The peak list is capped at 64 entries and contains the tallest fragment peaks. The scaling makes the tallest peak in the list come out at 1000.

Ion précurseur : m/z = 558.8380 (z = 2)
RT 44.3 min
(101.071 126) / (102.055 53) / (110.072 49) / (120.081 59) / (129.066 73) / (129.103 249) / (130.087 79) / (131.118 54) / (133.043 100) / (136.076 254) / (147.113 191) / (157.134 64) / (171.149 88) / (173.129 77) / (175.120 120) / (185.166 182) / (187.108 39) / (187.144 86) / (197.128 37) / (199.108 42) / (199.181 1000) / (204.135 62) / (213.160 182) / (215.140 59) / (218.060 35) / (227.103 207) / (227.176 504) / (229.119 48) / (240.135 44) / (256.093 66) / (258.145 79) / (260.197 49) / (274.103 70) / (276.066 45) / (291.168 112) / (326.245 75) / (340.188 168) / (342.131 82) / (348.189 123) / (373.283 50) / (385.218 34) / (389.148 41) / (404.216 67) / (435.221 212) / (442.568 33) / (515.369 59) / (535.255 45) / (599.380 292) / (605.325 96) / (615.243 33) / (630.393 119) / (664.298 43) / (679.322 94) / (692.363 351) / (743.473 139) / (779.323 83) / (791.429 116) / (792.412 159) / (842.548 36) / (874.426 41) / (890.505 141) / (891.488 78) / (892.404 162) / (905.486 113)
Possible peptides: {"LIVVSGLSGSGK": 0.99}
PTMs: none
Molecular formula: C49H89N13O16
Monoisotopic mass: 1115.6550 Da
Precursor mass error: +5.7 ppm
Bonds covered: 9 of 11
From protein: UvrABC system protein A (uvrA, A0AA87NTP0)
Location: 37-48
Order not shown by the fragments: G6-L7
Fragment matches:
ion	m/z
y1	147.113
y2	204.135
y3	291.168
y4	348.189
y5	435.221
y7	605.325
y8	692.363
y9	791.429
y10	890.505
b2	227.176
b3	326.245
y1-H2O	129.103
y1-NH3	130.087
y2-NH3	187.108
a2	199.181
int. IV-CO	185.166
int. IV	213.160
int. SGL-H2O	240.135
int. SGL	258.145
Looks chimeric with: IILDEMGAEK, charge 2, m/z 559.79; its peaks: y4 404.216, y5 535.255, y6 664.298, y7 779.323

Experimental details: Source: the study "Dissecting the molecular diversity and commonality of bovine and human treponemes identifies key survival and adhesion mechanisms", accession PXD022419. Conditions of this sample: organism: Treponema sp. T19; material: cell pellet. Digestion of the proteins employed trypsin. The instrument in this experiment was Q Exactive.